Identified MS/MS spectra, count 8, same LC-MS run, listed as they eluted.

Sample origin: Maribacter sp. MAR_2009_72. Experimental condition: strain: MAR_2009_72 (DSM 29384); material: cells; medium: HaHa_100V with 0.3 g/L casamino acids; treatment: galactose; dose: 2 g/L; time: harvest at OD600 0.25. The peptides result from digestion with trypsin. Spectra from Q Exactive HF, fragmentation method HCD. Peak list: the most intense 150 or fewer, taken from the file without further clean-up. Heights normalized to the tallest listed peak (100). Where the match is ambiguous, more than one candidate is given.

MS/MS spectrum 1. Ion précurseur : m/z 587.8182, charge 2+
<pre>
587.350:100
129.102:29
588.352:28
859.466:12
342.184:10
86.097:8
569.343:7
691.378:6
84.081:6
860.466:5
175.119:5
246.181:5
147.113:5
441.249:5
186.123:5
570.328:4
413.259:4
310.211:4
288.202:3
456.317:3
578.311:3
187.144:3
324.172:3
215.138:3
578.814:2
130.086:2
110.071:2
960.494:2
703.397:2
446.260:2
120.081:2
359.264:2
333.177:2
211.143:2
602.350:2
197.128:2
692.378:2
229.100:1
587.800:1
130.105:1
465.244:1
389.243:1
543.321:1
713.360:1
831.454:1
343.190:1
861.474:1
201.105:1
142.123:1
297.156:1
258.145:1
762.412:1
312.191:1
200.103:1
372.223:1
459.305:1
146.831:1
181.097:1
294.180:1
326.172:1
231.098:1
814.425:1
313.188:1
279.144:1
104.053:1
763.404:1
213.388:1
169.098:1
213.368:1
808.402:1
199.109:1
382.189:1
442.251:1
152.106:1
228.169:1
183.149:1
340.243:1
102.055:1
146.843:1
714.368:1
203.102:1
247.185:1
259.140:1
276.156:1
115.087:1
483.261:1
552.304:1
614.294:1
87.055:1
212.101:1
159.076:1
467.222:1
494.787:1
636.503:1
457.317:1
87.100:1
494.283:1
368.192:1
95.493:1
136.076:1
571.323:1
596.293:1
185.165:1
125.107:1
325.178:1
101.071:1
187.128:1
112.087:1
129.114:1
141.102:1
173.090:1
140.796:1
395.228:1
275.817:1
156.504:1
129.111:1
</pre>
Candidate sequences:
* LTEQTGVIGEK (99%)
Neutral mass: 1173.622 Da
Matched peaks: 129.102 y1-H2O, 86.097 immonium L/I, 84.081 immonium K-NH3, 147.113 y1, 187.144 a2, 215.138 b2, 130.086 y1-NH3, 960.494 y9, 703.397 y7, 446.260 y4, 333.177 y3, 602.350 y6, 197.128 b2-H2O, 831.454 y8, 258.145 y2-H2O, 326.172 b3-H2O, 814.425 y8-NH3, 102.055 immonium E, 276.156 y2, 87.100 immonium L/I isotope, 101.071 immonium Q

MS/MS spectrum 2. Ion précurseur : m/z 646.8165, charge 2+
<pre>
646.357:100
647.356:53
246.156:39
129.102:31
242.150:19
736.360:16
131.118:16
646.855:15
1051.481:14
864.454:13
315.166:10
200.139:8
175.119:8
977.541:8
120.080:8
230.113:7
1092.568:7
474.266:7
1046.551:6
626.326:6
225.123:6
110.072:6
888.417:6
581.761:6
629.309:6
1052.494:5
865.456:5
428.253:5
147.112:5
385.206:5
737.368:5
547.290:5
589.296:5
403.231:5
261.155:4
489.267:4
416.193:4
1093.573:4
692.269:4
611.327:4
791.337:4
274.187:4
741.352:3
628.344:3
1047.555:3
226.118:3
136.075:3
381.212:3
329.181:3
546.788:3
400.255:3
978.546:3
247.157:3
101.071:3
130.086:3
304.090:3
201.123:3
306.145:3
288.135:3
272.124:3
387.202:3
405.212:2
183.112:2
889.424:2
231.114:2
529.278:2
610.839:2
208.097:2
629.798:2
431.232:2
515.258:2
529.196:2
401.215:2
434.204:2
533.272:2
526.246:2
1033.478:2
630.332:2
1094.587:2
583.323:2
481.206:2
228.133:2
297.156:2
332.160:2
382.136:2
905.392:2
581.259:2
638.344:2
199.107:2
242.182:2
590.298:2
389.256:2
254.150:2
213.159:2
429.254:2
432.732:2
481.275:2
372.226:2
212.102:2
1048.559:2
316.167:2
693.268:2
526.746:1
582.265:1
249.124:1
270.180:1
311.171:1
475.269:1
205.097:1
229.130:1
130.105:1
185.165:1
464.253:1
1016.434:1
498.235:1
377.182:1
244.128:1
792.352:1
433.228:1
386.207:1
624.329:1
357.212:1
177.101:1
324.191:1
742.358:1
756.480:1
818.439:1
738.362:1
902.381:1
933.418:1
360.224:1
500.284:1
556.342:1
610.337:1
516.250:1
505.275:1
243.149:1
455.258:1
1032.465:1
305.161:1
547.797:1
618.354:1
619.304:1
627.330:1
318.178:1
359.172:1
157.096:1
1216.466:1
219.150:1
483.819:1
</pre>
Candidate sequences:
* LQYFDHEVNK (99%)
Neutral mass: 1291.618 Da
Matched peaks: 129.102 y1-H2O, 242.150 b2, 1051.481 y8, 120.080 immonium F, 626.326 y5, 225.123 b2-NH3, 110.072 immonium H, 888.417 y7, 581.761 y9-NH3²⁺, 1052.494 y8 isotope, 147.112 y1, 261.155 y2, 489.267 y4, 741.352 y6, 136.075 immonium Y, 101.071 immonium Q, 130.086 y1-NH3, 387.202 b3-H2O, 405.212 b3, 889.424 y7 isotope, 526.246 y8²⁺, 1033.478 y8-H2O, 481.206 int. DHEV, 382.136 int. DHE, 526.746 y8²⁺ isotope, 582.265 y9-NH3²⁺ isotope, 130.105 y1-H2O isotope, 244.128 y2-NH3, 742.358 y6 isotope, 933.418 b7, 360.224 y3, 627.330 y5 isotope

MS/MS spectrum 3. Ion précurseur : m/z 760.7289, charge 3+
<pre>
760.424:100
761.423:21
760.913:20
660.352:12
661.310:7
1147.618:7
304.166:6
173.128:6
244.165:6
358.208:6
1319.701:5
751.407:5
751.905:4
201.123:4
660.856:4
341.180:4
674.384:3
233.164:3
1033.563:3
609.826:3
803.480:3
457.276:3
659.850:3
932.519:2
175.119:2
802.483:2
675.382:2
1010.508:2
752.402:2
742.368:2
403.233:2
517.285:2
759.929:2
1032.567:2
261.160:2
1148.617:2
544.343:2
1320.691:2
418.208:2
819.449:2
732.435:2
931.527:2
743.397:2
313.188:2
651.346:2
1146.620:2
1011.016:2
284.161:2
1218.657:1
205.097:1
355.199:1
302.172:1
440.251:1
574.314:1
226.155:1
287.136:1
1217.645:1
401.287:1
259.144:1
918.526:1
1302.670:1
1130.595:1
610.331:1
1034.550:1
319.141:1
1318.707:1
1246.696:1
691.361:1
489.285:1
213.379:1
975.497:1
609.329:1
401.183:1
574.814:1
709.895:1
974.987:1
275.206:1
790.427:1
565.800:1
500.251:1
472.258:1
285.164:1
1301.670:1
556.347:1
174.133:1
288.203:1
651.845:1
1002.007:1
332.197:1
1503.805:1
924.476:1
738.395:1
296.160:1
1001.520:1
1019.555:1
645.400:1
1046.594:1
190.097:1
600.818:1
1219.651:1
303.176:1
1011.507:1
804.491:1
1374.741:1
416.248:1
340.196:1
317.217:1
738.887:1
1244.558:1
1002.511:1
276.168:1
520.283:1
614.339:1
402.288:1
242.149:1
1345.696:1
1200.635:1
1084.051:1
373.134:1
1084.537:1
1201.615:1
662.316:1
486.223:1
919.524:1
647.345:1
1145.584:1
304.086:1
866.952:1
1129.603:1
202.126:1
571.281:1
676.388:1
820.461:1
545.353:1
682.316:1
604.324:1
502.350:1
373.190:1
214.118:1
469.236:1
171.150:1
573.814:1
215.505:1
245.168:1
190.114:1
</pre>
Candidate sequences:
* IFATDTQEQVTQVSSTPTAKK (99%)
Neutral mass: 2279.165 Da
Matched peaks: 1147.618 y11, 358.208 y7-NH3²⁺, 233.164 a2, 1010.508 y19²⁺, 261.160 b2, 1148.617 y11 isotope, 544.343 y5, 819.449 y8, 732.435 y7, 743.397 y14-H2O²⁺, 1011.016 y19²⁺ isotope, 574.314 y11²⁺, 918.526 y9, 1130.595 y11-NH3, 1246.696 y12, 975.497 y18²⁺ isotope, 574.814 y11²⁺ isotope, 974.987 y18²⁺, 275.206 y2, 565.800 y11-NH3²⁺, 1002.007 y19-NH3²⁺, 332.197 b3, 1503.805 y14, 924.476 y17²⁺, 1001.520 y19-H2O²⁺, 645.400 y6, 1046.594 y10, 1374.741 y13, 1002.511 y19-NH3²⁺ isotope, 1084.051 y20²⁺, 919.524 y9 isotope, 866.952 y16²⁺, 1129.603 y11-H2O

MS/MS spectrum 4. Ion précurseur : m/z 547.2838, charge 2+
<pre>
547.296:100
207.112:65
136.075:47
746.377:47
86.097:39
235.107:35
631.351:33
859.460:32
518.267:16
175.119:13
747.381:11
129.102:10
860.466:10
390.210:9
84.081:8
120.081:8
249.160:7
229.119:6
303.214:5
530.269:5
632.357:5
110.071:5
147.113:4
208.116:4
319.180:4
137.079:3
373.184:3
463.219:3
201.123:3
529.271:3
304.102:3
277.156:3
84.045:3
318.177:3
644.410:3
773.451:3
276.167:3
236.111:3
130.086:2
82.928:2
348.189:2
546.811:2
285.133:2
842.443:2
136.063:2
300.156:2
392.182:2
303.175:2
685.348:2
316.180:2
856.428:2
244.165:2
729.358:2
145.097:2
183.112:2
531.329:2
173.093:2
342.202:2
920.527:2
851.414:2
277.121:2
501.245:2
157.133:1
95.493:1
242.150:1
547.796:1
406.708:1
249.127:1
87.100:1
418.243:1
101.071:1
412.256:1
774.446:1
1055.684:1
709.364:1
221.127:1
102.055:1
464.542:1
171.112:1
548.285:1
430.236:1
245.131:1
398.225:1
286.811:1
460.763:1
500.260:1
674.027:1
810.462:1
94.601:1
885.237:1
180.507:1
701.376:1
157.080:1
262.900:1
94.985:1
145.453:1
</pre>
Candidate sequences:
* AYLDLQNTR (99%)
Neutral mass: 1092.553 Da
Matched peaks: 207.112 a2, 136.075 immonium Y, 746.377 y6, 86.097 immonium L/I, 235.107 b2, 631.351 y5, 859.460 y7, 518.267 y4, 175.119 y1, 747.381 y6 isotope, 860.466 y7 isotope, 390.210 y3, 249.160 int. YL-CO, 229.119 int. LD, 632.357 y5 isotope, 208.116 a2 isotope, 137.079 immonium Y isotope, 373.184 y3-NH3, 463.219 b4, 201.123 int. LD-CO, 277.156 int. YL, 84.045 immonium Q-NH3, 276.167 y2, 236.111 b2 isotope, 348.189 b3, 842.443 y7-NH3, 392.182 int. YLD, 316.180 y5²⁺, 729.358 y6-NH3, 342.202 int. LDL, 501.245 y4-NH3, 242.150 int. LQ, 87.100 immonium L/I isotope, 101.071 immonium Q, 430.236 y7²⁺, 500.260 y4-H2O

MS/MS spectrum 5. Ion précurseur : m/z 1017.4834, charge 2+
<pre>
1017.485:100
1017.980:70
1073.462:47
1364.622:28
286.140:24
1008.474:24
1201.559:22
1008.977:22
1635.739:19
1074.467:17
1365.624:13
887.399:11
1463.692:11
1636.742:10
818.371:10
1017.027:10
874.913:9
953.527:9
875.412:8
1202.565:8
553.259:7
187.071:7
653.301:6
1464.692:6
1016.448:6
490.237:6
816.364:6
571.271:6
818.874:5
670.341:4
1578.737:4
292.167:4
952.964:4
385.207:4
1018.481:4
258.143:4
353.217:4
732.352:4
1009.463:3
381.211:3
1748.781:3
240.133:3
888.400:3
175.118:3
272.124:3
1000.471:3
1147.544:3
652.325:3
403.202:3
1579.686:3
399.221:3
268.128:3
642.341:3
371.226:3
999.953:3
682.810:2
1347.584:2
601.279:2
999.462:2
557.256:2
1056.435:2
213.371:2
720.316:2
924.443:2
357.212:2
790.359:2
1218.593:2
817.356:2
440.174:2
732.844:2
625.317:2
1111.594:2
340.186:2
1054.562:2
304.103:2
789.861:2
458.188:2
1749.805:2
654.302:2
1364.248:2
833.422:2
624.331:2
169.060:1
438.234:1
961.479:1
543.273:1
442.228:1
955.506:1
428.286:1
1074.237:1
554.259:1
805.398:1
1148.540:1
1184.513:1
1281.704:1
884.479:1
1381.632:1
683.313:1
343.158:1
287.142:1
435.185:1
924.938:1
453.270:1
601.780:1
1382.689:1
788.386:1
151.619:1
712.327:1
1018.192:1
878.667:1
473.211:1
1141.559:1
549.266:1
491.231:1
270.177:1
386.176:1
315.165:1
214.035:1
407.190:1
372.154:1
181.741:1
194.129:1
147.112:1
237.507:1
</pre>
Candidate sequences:
* EGVIGDVYKGEAYYSNNR (99%)
Neutral mass: 2032.952 Da
Matched peaks: 1017.485 prec²⁺, 1017.980 prec²⁺ isotope, 1073.462 y9, 1364.622 y11, 286.140 b3, 1008.474 prec-H2O²⁺, 1201.559 y10, 1008.977 prec-H2O²⁺ isotope, 1635.739 y14, 1074.467 y9 isotope, 1365.624 y11 isotope, 887.399 y7, 1463.692 y12, 1636.742 y14 isotope, 818.371 y14²⁺, 874.913 y15²⁺, 875.412 y15²⁺ isotope, 1202.565 y10 isotope, 553.259 b6-H2O, 187.071 b2, 653.301 y5, 1464.692 y12 isotope, 490.237 y4, 816.364 y6, 571.271 b6, 818.874 y14²⁺ isotope, 670.341 b7, 292.167 int. YK, 952.964 y17²⁺, 385.207 int. VIGD, 1018.481 prec²⁺ 2nd isotope, 258.143 a3, 732.352 y12²⁺, 381.211 b4-H2O, 888.400 y7 isotope, 175.118 y1, 272.124 int. GDV, 652.325 b7-H2O, 403.202 y3, 399.221 b4, 268.128 b3-H2O, 642.341 a7, 371.226 a4, 682.810 y11²⁺, 1347.584 y11-NH3, 601.279 y10²⁺, 1056.435 y9-NH3, 924.443 y16²⁺, 790.359 y13²⁺ isotope, 1218.593 b12, 789.861 y13²⁺, 654.302 y5 isotope, 169.060 b2-H2O, 438.234 b5-H2O, 543.273 a6, 554.259 b6-H2O isotope, 683.313 y11²⁺ isotope, 287.142 b3 isotope, 435.185 int. GDVY, 924.938 y16²⁺ isotope, 601.780 y10²⁺ isotope, 473.211 y4-NH3, 386.176 y3-NH3, 315.165 int. KGE

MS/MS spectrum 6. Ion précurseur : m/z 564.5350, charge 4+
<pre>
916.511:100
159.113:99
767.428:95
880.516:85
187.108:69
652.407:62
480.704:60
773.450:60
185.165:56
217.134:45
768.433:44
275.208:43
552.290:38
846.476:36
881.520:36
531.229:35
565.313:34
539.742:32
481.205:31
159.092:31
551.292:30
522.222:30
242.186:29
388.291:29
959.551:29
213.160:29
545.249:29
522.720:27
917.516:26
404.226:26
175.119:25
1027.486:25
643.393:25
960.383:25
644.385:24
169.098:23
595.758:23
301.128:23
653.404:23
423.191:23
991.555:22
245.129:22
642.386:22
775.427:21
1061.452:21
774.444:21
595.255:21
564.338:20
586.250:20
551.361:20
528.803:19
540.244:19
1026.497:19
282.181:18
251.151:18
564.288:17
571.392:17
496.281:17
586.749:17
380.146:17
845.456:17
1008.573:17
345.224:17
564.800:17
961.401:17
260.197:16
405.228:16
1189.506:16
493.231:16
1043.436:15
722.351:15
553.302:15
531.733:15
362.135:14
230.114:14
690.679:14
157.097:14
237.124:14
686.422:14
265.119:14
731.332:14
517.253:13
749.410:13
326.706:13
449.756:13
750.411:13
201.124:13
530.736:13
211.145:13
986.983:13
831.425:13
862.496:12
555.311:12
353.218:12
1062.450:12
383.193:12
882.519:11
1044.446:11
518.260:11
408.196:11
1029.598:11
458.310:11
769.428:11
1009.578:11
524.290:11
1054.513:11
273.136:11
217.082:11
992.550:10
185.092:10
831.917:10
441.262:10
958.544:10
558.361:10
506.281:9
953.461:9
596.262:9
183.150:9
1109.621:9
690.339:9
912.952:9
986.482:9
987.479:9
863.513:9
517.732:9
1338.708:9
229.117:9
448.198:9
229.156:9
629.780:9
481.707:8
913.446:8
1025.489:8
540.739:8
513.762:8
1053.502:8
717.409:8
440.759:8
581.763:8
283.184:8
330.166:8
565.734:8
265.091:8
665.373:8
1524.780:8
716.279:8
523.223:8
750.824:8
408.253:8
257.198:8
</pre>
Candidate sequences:
* VSPFYHWNDTQLDTYLKK (99%)
Neutral mass: 2254.111 Da
Matched peaks: 159.113 a2, 767.428 y6, 880.516 y7, 187.108 b2, 652.407 y5, 768.433 y6 isotope, 275.208 y2, 881.520 y7 isotope, 159.092 immonium W, 388.291 y3, 545.249 int. PFYH, 169.098 b2-H2O, 653.404 y5 isotope, 991.555 y8-NH3, 551.361 y4, 1026.497 y16-NH3²⁺, 496.281 y8-NH3²⁺, 380.146 int. DTY, 1008.573 y8, 493.231 int. LDTY, 362.135 int. DTY-H2O, 690.679 y16³⁺ isotope, 731.332 int. PFYHW, 749.410 y6-H2O, 326.706 y5²⁺, 750.411 y6-H2O isotope, 986.983 y15²⁺ isotope, 831.425 y13²⁺, 862.496 y7-H2O, 555.311 y9²⁺, 882.519 y7 2nd isotope, 1009.578 y8 isotope, 1109.621 y9, 690.339 y16³⁺, 912.952 y14²⁺, 986.482 y15²⁺, 987.479 y15²⁺ 2nd isotope, 1338.708 y11, 448.198 int. FYH, 913.446 y14²⁺ isotope, 440.759 y7²⁺, 330.166 int. LDT, 1524.780 y12, 257.198 y2-H2O

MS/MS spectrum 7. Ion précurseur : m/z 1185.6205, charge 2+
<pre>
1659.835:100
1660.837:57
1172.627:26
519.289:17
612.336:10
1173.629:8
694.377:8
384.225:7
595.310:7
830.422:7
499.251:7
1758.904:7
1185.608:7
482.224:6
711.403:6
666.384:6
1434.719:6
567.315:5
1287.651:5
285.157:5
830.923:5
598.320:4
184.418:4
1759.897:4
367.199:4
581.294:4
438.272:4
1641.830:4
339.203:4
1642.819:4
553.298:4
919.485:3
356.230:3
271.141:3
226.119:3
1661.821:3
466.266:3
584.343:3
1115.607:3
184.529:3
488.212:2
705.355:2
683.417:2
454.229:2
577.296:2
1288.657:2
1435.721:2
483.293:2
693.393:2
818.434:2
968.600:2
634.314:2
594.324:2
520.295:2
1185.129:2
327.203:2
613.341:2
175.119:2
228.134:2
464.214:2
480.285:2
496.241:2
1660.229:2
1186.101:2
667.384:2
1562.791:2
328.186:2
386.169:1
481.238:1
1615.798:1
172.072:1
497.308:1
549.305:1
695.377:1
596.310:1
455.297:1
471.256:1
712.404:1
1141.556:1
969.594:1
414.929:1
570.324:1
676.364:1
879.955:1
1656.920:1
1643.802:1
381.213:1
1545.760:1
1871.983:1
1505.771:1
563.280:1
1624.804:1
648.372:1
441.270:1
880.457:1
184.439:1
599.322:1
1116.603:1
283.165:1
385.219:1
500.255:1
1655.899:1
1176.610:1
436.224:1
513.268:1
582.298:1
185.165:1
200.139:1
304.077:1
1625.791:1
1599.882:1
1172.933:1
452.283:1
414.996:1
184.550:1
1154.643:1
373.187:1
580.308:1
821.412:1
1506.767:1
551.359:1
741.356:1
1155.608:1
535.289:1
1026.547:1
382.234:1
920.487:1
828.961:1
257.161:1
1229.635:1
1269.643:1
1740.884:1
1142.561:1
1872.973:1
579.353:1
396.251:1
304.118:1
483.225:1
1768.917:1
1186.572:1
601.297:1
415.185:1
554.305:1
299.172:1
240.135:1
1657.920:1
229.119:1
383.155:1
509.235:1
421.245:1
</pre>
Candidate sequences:
* LDVGNLVPQFDGPVTLADGSTVR (99%)
Neutral mass: 2369.226 Da
Matched peaks: 1659.835 y16, 1660.837 y16 isotope, 1172.627 y12, 519.289 y5, 612.336 b6, 1173.629 y12 isotope, 694.377 b7-NH3, 384.225 int. VGNL, 595.310 b6-NH3, 830.422 y16²⁺, 499.251 b5, 1758.904 y17, 482.224 b5-NH3, 711.403 b7, 1434.719 y14, 1287.651 y13, 285.157 int. GNL, 830.923 y16²⁺ isotope, 1759.897 y17 isotope, 367.199 b4-H2O, 438.272 int. LVPQ, 1641.830 y16-H2O, 919.485 y9, 271.141 int. VGN, 226.119 int. PQ, 584.343 a6, 1115.607 y11, 488.212 int. PQFD, 705.355 y7, 1288.657 y13 isotope, 1435.721 y14 isotope, 693.393 b7-H2O, 818.434 y8, 634.314 y6, 594.324 b6-H2O, 520.295 y5 isotope, 327.203 int. NLV, 613.341 b6 isotope, 175.119 y1, 228.134 int. NL, 1562.791 y15, 328.186 b3, 386.169 int. DVGN, 481.238 b5-H2O, 172.072 int. GN, 549.305 y11-H2O²⁺, 695.377 b7-NH3 isotope, 596.310 b6-NH3 isotope, 471.256 a5, 712.404 b7 isotope, 879.955 y17²⁺, 1545.760 y15-NH3, 1871.983 y18, 880.457 y17²⁺ isotope, 1116.603 y11 isotope, 500.255 b5 isotope, 1176.610 prec-H2O²⁺, 200.139 int. NL-CO, 373.187 int. PQF, 821.412 y16-H2O²⁺, 1155.608 y12-NH3, 920.487 y9 isotope, 257.161 y2-NH3, 1269.643 y13-H2O, 1740.884 y17-H2O, 1872.973 y18 isotope, 483.225 b5-NH3 isotope, 229.119 b2

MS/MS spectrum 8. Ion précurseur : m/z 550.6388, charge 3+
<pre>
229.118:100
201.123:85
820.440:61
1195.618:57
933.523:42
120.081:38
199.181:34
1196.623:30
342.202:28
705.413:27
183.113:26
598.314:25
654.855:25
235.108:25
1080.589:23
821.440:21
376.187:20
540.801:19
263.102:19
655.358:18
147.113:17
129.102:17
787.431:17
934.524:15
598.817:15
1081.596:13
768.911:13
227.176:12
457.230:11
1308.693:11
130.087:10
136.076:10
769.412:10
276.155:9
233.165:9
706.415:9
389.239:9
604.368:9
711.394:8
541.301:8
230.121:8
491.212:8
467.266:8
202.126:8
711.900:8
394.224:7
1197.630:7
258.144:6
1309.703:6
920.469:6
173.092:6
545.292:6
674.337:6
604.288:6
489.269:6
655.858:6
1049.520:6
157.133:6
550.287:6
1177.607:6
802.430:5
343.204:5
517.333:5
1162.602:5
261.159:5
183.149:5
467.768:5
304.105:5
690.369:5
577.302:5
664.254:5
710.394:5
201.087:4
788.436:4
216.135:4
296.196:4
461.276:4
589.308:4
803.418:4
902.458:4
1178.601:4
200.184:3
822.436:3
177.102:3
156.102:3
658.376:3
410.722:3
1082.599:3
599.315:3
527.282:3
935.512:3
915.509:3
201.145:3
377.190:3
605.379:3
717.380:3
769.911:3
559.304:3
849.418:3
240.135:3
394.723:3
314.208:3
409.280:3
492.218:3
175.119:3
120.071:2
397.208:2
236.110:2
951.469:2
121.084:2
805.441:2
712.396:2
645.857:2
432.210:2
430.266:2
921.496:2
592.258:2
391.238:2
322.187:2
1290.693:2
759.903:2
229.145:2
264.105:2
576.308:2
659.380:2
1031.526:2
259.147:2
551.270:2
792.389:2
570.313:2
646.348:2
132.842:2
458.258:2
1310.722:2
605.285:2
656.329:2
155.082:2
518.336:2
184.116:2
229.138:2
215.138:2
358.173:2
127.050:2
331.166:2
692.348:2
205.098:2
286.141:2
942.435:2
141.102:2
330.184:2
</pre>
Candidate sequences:
* IDIIDFLDTSKLEK (99%)
Neutral mass: 1648.895 Da
Matched peaks: 229.118 b2, 201.123 a2, 820.440 y7, 1195.618 y10, 933.523 y8, 120.081 immonium F, 199.181 int. II-CO, 1196.623 y10 isotope, 342.202 b3, 705.413 y6, 598.314 y10²⁺, 654.855 y11²⁺, 235.108 int. DF-CO, 1080.589 y9, 821.440 y7 isotope, 376.187 int. IDF, 540.801 y9²⁺, 263.102 int. DF, 655.358 y11²⁺ isotope, 147.113 y1, 129.102 y1-H2O, 934.524 y8 isotope, 598.817 y10²⁺ isotope, 1081.596 y9 isotope, 768.911 y13²⁺, 227.176 int. II, 457.230 int. DIID, 1308.693 y11, 130.087 y1-NH3, 769.412 y13²⁺ isotope, 276.155 y2, 233.165 int. FL-CO, 706.415 y6 isotope, 389.239 y3, 604.368 y5, 711.394 y12²⁺, 541.301 y9²⁺ isotope, 230.121 b2 isotope, 491.212 int. DFLD, 467.266 y8²⁺, 202.126 a2 isotope, 711.900 y12²⁺ isotope, 1197.630 y10 2nd isotope, 258.144 y2-H2O, 1309.703 y11 isotope, 489.269 int. IIDF, 655.858 y11²⁺ 2nd isotope, 1177.607 y10-H2O, 802.430 y7-H2O, 343.204 b3 isotope, 517.333 y4, 261.159 int. FL, 467.768 y8²⁺ isotope, 216.135 int. SK, 589.308 y10-H2O²⁺, 803.418 y7-NH3, 1178.601 y10-H2O isotope, 200.184 int. II-CO isotope, 822.436 y7 2nd isotope, 410.722 y7²⁺, 1082.599 y9 2nd isotope, 599.315 y10²⁺ 2nd isotope, 915.509 y8-H2O, 377.190 int. IDF isotope, 717.380 b6, 769.911 y13²⁺ 2nd isotope, 314.208 a3, 492.218 int. DFLD isotope, 236.110 int. DF-CO isotope, 121.084 immonium F isotope, 712.396 y12²⁺ 2nd isotope, 432.210 int. DTSK, 430.266 int. TSKL, 1290.693 y11-H2O, 759.903 y13-H2O²⁺, 264.105 int. DF isotope, 259.147 y2-H2O isotope, 570.313 b5, 646.348 y11-NH3²⁺, 458.258 y8-H2O²⁺, 518.336 y4 isotope